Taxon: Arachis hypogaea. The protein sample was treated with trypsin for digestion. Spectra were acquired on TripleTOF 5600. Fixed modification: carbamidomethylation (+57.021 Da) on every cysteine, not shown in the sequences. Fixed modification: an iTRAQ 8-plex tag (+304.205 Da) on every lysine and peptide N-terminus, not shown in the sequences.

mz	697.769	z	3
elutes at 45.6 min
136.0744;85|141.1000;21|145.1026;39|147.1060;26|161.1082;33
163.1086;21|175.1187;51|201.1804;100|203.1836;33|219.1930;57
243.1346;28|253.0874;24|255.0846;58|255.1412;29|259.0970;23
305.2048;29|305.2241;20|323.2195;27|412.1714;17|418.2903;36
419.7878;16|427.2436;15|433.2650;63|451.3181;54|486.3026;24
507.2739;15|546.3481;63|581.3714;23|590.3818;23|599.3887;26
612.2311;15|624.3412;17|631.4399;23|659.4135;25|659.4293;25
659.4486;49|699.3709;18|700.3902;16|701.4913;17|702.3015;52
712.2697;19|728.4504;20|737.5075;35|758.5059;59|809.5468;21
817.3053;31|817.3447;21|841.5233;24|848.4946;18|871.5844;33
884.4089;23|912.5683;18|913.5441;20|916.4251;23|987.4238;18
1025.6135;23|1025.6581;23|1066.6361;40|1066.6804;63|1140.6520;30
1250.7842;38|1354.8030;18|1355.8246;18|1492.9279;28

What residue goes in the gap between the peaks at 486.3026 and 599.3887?
The residue matching the gap of 113.0861 is leucine or isoleucine (L/I), residue mass 113.0841.

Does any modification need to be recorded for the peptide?
No, none to report.

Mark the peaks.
{"175.1187": "y1", "255.1412": "y2-17", "419.7878": "b2^2", "486.3026": "y4", "581.3714": "y5-18", "590.3818": "b5^2", "599.3887": "y5", "737.5075": "b1", "841.5233": "y7", "912.5683": "y8", "1066.6804": "b4", "1140.6520": "y10", "1250.7842": "b6", "1354.8030": "y12", "1492.9279": "b8"}

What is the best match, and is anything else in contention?
KTIDIALELITPR
How sure: 99%
Not ruled out: none close

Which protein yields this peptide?
Coatomer subunit beta (Ahy_B09g094594, A0A444XBN7), residues 335 to 347; the same sequence is also encoded elsewhere (other genes: 2).

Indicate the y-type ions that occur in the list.
y1, y4, y5, y7, y8, y10 and y12.

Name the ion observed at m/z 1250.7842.
The ion b6 gives the peak at m/z 1250.7842; it corresponds to the first 6 residues (KTIDIA), charge 1+.

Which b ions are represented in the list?
b1, b2, b4, b5, b6 and b8.